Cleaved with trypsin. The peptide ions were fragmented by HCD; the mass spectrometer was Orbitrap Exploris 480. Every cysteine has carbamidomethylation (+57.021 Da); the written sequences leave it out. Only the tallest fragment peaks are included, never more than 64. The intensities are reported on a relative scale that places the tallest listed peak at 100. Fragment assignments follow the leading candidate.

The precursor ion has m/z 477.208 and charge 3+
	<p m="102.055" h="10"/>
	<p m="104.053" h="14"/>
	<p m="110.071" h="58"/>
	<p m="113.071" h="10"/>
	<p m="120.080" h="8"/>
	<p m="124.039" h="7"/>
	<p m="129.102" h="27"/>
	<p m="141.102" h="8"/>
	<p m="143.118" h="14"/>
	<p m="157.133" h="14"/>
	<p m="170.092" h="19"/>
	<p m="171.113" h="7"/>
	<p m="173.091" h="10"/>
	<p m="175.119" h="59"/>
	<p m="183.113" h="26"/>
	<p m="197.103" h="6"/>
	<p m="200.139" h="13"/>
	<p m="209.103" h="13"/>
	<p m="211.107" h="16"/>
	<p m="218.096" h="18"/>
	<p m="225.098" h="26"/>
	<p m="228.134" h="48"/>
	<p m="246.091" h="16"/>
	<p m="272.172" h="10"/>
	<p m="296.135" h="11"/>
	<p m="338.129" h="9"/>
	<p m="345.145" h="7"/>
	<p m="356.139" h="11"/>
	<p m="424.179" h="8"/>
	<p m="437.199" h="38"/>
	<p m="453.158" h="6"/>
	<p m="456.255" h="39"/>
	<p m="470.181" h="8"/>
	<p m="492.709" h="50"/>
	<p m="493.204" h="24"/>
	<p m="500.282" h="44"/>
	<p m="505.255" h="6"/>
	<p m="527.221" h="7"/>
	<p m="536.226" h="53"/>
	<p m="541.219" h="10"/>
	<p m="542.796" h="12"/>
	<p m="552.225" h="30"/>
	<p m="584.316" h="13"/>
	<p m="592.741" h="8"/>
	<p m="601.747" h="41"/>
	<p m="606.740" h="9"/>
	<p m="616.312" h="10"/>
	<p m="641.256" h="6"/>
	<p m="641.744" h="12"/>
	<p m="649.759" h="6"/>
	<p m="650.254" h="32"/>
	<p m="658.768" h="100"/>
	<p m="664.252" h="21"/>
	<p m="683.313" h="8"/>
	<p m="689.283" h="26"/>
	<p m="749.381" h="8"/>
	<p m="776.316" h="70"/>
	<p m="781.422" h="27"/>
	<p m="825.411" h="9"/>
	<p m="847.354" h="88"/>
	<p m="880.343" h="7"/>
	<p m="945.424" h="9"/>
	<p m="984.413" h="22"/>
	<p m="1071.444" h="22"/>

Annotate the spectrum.
175.119	y1+ +R
437.199	y3+ +MM
552.225	y4+ +D
689.283	y5+ +H
345.145	y5++
776.316	y6+ +S
847.354	y7+ +A
424.179	y7++
984.413	y8+ +H
492.709	y8++
1071.444	y9+ +S
536.226	y9++
601.747	y10++ +M
658.768	y11++ +N
228.134	b2+ +IN
527.221	y9-H2O++
592.741	y10-H2O++
649.759	y11-H2O++
650.254	y11-NH3++
211.107	b2-NH3+
200.139	a2+
197.103	internal-SH-CO
209.103	internal-HA
218.096	internal-NM-CO
225.098	internal-SH
246.091	internal-NM
296.135	internal-SHA
338.129	internal-MSH-H2O
356.139	internal-MSH
470.181	internal-NMSH
104.053	Imm-M
110.071	Imm-H

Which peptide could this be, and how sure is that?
{"INMSHASHDMMR": 0.99}

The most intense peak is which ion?
The peak at m/z 658.768 belongs to y11++, i.e. the last 11 residues (NMSHASHDMMR), charge 2+.

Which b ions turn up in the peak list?
b2.